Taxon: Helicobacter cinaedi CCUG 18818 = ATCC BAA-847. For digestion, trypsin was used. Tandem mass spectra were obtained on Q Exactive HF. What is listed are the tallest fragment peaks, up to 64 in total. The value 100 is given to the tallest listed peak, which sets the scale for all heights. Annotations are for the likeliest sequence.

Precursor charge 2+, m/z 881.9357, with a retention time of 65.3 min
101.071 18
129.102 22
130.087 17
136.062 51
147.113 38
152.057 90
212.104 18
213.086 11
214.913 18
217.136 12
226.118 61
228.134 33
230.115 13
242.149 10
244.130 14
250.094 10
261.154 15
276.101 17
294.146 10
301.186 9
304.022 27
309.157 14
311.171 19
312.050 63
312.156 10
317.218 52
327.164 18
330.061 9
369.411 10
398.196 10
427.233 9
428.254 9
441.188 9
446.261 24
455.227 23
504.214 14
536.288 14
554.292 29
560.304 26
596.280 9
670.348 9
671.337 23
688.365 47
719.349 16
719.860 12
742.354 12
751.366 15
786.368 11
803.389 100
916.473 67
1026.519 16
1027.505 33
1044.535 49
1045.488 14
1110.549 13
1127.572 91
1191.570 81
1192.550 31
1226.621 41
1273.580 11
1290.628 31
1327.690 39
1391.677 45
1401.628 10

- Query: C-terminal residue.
  Lysine, K.

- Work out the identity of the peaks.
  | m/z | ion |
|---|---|
| 147.113 | y1 +K |
| 317.218 | y3 +GL |
| 446.261 | y4 +E |
| 560.304 | y5 +N |
| 688.365 | y6 +Q |
| 803.389 | y7 +D |
| 916.473 | y8 +L |
| 1044.535 | y9 +Q |
| 1191.570 | y10 +M[Oxidation] |
| 596.280 | y10++ |
| 1290.628 | y11 +V |
| 1391.677 | y12 +T |
| 244.130 | b3 +GSV |
| 719.349 | b7 |
| 129.102 | y1-H2O |
| 130.087 | y1-NH3 |
| 428.254 | y4-H2O |
| 670.348 | y6-H2O |
| 671.337 | y6-NH3 |
| 786.368 | y7-NH3 |
| 1026.519 | y9-H2O |
| 1027.505 | y9-NH3 |
| 1127.572 | y10-CH4SO |
| 1327.690 | y12-CH4SO |
| 751.366 | y13-H2O++ |
| 226.118 | b3-H2O |
| 455.227 | b5-H2O |
| 554.292 | b6-H2O |
| 212.104 | int. QT-H2O |
| 228.134 | int. VQ |
| 230.115 | int. QT |
| 242.149 | int. QL |
| 276.101 | int. M[Oxidation]Q |
| 504.214 | int. M[Oxidation]QLD |
| 101.071 | Q immonium |

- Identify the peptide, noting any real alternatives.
  GSVQTVM[Oxidation]QLDQNEGLK
Reliability: secure

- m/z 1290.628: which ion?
  m/z 1290.628 = y11; the last 11 residues (VMQLDQNEGLK), charge 1+.

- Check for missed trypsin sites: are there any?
  No.

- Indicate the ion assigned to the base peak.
  You are looking at y7 at m/z 803.389, which corresponds to the last 7 residues (DQNEGLK), charge 1+.

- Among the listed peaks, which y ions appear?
  y1, y3, y4, y5, y6, y7, y8, y9, y10, y11 and y12.